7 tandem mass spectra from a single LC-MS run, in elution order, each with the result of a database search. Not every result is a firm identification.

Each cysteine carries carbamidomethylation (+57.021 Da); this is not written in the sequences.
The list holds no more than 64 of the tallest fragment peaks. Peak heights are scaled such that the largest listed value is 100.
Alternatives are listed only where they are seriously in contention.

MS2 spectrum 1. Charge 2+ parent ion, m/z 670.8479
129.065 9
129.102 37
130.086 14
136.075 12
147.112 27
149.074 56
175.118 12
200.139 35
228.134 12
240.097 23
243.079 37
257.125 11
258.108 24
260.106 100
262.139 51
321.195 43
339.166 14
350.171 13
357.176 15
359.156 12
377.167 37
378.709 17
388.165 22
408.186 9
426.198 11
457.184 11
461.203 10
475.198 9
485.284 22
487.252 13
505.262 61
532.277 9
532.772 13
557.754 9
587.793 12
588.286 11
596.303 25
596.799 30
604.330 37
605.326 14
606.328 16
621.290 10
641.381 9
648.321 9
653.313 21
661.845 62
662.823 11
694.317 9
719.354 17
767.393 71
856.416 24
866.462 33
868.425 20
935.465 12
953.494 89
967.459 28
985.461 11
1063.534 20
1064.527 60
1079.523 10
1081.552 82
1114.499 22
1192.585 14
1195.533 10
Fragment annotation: 175.118 y1 +R, 485.284 y5, 641.381 y6 +R, 321.195 y6^2, 378.709 y7^2 +D, 606.328 y11^2, 258.108 b2 +EQ, 357.176 b3 +V, 856.416 b7, 868.425 y8-NH3, 240.097 b2-H2O, 339.166 b3-H2O, 935.465 b8-H2O, 661.845 precursor-H2O^2
Candidates, best first:
1. EQVVEDRPVGGR (prob. 99%)
Error: -2.4 ppm; Backbone bonds with an ion: 7 of 11; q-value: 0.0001; Order not fixed by the main ion series: V4-E5, P8-G11
Likely interfering peptide: MQQSVYVKDDK/2 at m/z 670.83, with 147.112 y1, 260.106 b2, 262.139 y2, 377.167 y3, 388.165 b3, 475.198 b4, 505.262 y4, 604.330 y5, 767.393 y6, 866.462 y7, 953.494 y8, 1079.523 b9, 1081.552 y9

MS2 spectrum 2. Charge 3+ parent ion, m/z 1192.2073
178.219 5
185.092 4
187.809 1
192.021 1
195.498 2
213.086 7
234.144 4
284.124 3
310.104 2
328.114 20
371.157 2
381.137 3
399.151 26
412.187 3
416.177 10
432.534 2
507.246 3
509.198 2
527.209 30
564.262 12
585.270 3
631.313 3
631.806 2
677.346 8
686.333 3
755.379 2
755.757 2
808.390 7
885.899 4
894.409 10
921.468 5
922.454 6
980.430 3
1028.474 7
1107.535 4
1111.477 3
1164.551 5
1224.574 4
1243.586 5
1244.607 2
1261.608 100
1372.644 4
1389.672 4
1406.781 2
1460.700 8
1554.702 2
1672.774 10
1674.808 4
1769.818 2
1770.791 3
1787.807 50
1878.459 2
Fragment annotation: 1460.700 y12, 894.409 y15^2 +QAQ, 1787.807 b16, 1769.818 y15-H2O, 885.899 y15-NH3^2, 1770.791 b16-NH3
Candidates, best first:
1. IPVAACPQFPDCASCLQAQDPLCGWCVLQGR (prob. 60%)

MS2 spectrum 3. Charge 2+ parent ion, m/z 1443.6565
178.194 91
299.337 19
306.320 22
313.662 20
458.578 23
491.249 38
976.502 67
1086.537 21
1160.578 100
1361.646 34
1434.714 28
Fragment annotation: 491.249 y5, 976.502 y10, 1160.578 y12 +PS, 1361.646 y14 +SN
Candidates, best first:
1. LWTSASDQQMTEFSNPSPSTSISAEGK (prob. 60%)

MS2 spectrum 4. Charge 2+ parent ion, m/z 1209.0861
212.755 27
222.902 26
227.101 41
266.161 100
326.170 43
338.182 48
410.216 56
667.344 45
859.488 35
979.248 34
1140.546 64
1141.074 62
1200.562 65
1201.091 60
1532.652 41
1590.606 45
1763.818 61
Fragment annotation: 338.182 y2 +YR, 667.344 y5 +LES, 1763.818 y15, 1140.546 y20^2, 266.161 b2 +HK, 410.216 b4 +GS, 1200.562 precursor-NH3^2, 227.101 internal-PE, 326.170 internal-PEV
Candidates, best first:
1. HKGSPFPEVAESVQQELESYR (prob. 90%)
Error: -3.4 ppm; Backbone bonds with an ion: 6 of 20; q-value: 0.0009; Order not fixed by the main ion series: G3-S4, P5-F6, P7-E16, L17-S19, Y20-R21

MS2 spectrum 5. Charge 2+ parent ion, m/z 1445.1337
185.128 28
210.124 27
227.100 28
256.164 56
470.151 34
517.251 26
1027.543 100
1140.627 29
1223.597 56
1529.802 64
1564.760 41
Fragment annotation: 1027.543 y10, 1140.627 y11 +L, 1529.802 y14 +PYE, 470.151 b4
Candidates, best first:
1. (pyro)-QENDFNPDECQPYELPDGSVVINAR (prob. 60%)

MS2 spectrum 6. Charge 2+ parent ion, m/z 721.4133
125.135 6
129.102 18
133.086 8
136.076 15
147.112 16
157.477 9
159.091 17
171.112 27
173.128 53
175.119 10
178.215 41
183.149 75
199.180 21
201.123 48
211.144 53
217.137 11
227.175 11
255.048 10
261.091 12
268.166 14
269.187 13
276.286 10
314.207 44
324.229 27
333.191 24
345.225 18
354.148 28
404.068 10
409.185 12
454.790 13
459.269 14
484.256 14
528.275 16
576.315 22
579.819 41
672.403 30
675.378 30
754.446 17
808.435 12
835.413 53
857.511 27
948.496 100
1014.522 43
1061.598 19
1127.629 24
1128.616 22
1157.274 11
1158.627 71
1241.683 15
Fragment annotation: 147.112 y1 +K, 333.191 y2 +W, 576.315 y5 +GSV, 675.378 y6 +V, 835.413 y7 +C, 948.496 y8 +L, 1061.598 y9 +I, 1158.627 y10 +P, 579.819 y10^2, 171.112 b2 +IG, 129.102 y1-H2O, 268.166 internal-GLP, 324.229 internal-LPI, 484.256 internal-PILC, 159.091 imm(W)
Candidates, best first:
1. IGLPILCVGSVWK (prob. 99%)
Error: -2.9 ppm; Backbone bonds with an ion: 9 of 12; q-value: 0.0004; Order not fixed by the main ion series: I1-G2, G9-V11

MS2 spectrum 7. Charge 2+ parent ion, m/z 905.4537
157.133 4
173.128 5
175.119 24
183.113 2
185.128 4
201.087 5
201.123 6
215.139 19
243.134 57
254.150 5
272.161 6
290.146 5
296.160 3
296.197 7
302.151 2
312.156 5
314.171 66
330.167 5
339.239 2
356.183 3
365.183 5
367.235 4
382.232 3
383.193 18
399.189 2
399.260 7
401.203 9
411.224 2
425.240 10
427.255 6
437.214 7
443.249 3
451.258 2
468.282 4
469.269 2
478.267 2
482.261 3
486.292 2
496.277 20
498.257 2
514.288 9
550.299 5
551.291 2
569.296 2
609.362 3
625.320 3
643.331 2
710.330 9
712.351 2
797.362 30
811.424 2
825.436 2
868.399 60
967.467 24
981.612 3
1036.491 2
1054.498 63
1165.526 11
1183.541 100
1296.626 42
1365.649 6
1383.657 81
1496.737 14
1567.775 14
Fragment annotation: 175.119 y1 +R, 290.146 y2 +D, 437.214 y3 +F, 550.299 y4 +L, 710.330 y5 +C, 797.362 y6 +S, 868.399 y7 +A, 967.467 y8 +V, 1054.498 y9 +S, 1183.541 y10 +E, 1296.626 y11 +I, 1383.657 y12 +S, 1496.737 y13 +L, 1567.775 y14 +A, 243.134 b2 +IE, 314.171 b3 +A, 427.255 b4 +L, 514.288 b5 +S, 1036.491 y9-H2O, 1165.526 y10-H2O, 1365.649 y12-H2O, 296.160 b3-H2O, 496.277 b5-H2O, 609.362 b6-H2O, 825.436 b8-H2O, 215.139 a2, 399.260 a4, 486.292 a5, 157.133 internal-AL-CO, 173.128 internal-LS-CO, 183.113 internal-LS-H2O, 185.128 internal-AL, 201.087 internal-EA, 201.123 internal-LS, 254.150 internal-ALS-H2O, 272.161 internal-ALS, 312.156 internal-SIE-H2O, 330.167 internal-SIE, 401.203 internal-EALS, 443.249 internal-LSIE
Candidates, best first:
1. IEALSIESVASCLFDR (prob. 99%)
Error: -2.8 ppm; Backbone bonds with an ion: 14 of 15; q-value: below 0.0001; Order not fixed by the main ion series: I1-E2

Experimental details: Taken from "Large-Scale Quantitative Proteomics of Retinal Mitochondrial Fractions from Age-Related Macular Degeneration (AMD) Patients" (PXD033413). Derived from Homo sapiens. Recorded for this sample: material: retinal pigment epithelium, organelle-enriched fraction; clinical group: early AMD (Minnesota Grading System stage 2). Digestion of the proteins employed trypsin. The measurements were made on Orbitrap Fusion Lumos.